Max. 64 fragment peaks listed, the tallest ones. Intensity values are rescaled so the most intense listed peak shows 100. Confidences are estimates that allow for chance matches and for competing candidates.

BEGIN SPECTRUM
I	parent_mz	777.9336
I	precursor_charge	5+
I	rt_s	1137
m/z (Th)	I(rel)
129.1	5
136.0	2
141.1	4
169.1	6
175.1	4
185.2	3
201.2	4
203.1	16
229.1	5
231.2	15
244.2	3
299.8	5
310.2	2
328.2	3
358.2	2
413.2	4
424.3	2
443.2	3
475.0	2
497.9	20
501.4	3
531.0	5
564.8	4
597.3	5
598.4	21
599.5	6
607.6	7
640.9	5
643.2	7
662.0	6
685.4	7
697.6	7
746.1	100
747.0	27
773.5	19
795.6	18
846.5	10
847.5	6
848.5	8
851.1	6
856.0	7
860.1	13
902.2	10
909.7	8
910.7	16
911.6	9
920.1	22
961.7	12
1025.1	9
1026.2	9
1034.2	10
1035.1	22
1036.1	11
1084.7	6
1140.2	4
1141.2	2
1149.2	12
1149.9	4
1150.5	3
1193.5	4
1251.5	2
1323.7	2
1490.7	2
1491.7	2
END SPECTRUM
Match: TEPTEDSGSHHSSEGNEGTEVEVPAEDDDYSPPTKR - 90%
PTMs: none; Elemental formula: C158H237N45O70; Intensity explained: 58%; From protein: General transcription factor II I (Gtf2i, G3UYJ6); Taxon: Mus musculus; Measured neutral mass: 3884.632 Da
Ion assignments: immonium Y at 136.0; y1 at 175.1; a2 at 203.1; b2 at 231.2; y5²⁺ at 299.8; b3 at 328.2; y4 at 501.4; y10²⁺ at 597.3; y5 at 598.4; y5 13C at 599.5; y11²⁺ at 662.0; y6 at 685.4; y12²⁺ at 697.6; y13²⁺ at 746.1; y14²⁺ at 795.6; y7 at 848.5; y15²⁺ at 860.1; y16²⁺ at 909.7; b18²⁺ at 920.1; b19-H2O²⁺ at 961.7; b20-H2O²⁺ at 1026.2; b20²⁺ at 1035.1; b21²⁺ at 1084.7; b22²⁺ at 1149.2; a11 at 1150.5; y10 at 1193.5; y13 at 1490.7

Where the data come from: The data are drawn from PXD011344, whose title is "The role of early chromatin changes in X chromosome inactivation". Organism(s): Mus musculus. The sample: strain: TX1072 female embryonic stem cell line or derived clone; material: embryonic stem cell nuclear extract; extract: anti-FLAG immunoprecipitation, on-bead digest. Protein digestion was performed with trypsin. The measurements used Orbitrap Fusion as the mass spectrometer and HCD for fragmentation. Fragments were measured at unit resolution, so match them within 0.5 m/z.